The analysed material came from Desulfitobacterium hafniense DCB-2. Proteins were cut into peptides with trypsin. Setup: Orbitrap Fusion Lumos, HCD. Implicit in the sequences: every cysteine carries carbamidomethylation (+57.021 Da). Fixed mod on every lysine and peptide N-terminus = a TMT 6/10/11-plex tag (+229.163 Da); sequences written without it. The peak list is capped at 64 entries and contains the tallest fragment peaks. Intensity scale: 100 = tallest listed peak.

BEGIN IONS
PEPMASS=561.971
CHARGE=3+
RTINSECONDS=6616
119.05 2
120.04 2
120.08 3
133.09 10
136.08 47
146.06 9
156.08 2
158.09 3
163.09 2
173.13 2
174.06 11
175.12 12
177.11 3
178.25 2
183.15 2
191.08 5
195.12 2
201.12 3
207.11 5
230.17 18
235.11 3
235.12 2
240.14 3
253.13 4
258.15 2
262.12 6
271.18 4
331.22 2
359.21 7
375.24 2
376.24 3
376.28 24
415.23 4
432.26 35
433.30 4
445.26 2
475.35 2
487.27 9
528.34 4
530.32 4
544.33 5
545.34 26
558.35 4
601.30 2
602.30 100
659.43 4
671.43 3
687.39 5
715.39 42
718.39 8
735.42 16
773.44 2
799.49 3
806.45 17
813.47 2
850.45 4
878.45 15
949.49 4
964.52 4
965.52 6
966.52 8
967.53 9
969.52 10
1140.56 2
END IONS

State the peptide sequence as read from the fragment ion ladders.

Precursor m/z 561.971, charge 3+, neutral mass 1682.891 Da.

Take water plus a proton (19.018) as the start and read the y series from the C-terminus:
y1 175.12: +156.10 = R
y3 375.24: +200.12 = a gap, perhaps L/I + S, or T + V
y4 432.26: +57.02 = G
y5 545.34: +113.08 = L/I
y6 735.42: +190.08 = W(+3.99)
y7 806.45: +71.03 = A
y8 969.52: +163.07 = Y
What remains between the final y ion and the whole peptide (MH+)? 714.38 = an open gap

b-ion series, N-terminus onward, starting at 1.007 (a proton):
b1 359.21: +358.20 = E with the terminal +229.16
b2 487.27: +128.06 = Q
b3 602.30: +115.03 = D
b4 715.39: +113.09 = L/I
b5 878.45: +163.06 = Y
b6 949.49: +71.04 = A

From these steps alone: EQDLYAW[Trp->Kynurenin]LG[gap 200.12]R. L is written for L/I.

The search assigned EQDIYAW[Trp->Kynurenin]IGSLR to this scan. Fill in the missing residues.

200.12: SL, 200.116 by calculation
The peptide's calculated mass is 1682.883 Da.

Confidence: high
Fragment matches:
ion	m/z
b3	602.30
imm(Y)	136.08
b4	715.39
y4	432.26
y5	545.34
cleaved tag	230.17
y7	806.45
y6	735.42
b5	878.45
y1	175.12
y8	969.52
b2	487.27
y6-NH3	718.39
b1	359.21
int(AW[Trp->Kynurenin])	262.12
a4	687.39
int(YA-CO)	207.11
y2-NH3	271.18
y4-NH3	415.23
b6	949.49
a5	850.45
int(YA)	235.11
y1-NH3	158.09
int(IGS-H2O)	240.14
int(SL)	201.12
y3	375.24
a1	331.22
int(IGS)	258.15
int(SL-CO)	173.13